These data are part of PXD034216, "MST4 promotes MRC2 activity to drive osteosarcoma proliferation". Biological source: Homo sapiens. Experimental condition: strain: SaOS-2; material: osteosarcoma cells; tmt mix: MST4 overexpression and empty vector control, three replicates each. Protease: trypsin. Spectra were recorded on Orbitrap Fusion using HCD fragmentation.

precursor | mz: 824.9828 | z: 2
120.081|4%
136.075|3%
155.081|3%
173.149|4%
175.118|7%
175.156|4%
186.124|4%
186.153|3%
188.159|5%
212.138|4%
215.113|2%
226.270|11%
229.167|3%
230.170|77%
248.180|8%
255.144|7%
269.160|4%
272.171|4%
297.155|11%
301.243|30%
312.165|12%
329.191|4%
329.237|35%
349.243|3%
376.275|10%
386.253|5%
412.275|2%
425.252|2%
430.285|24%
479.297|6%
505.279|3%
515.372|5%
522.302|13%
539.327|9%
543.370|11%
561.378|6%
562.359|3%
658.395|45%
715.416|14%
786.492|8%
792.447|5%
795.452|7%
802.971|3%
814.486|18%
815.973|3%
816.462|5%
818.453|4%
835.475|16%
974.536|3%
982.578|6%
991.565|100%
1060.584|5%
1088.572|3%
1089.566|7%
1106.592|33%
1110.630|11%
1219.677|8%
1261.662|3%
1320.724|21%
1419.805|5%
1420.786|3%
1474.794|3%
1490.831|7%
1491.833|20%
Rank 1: (tmt)-VTLN(deam)GVPAQPLGPR
Confidence: 99%
Formula: C71[13C]4H126N19[15N]O21; Calculated monoisotopic mass: 1647.9511 Da; Error: -0.0 ppm; Backbone bonds with an ion: 11 of 13; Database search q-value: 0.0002; From protein: Intercellular adhesion molecule 1 (ICAM1, P05362); Location: 340-353; Species: Homo sapiens; Order not fixed by the main ion series: P7-A8, P10-L11
Peak identities: int GP = 155.081, y1 = 175.118, tag ion = 230.170, y2-NH3 = 255.144, y2 = 272.171, int PAQ = 297.155, a1 = 301.243, y3-NH3 = 312.165, y3 = 329.191, b1 = 329.237, b2-H2O = 412.275, y4-NH3 = 425.252, b2 = 430.285, a3 = 515.372, y5-NH3 = 522.302, y5 = 539.327, b3 = 543.370, b4 = 658.395, b5 = 715.416, a6 = 786.492, b6 = 814.486, p-H2O 2+ = 815.973, p-NH3 2+ = 816.462, y8-NH3 = 818.453, y8 = 835.475, y10-NH3 = 974.536, b8 = 982.578, y10 = 991.565, y11-NH3 = 1089.566, y11 = 1106.592, b9 = 1110.630, y12 = 1219.677, y13 = 1320.724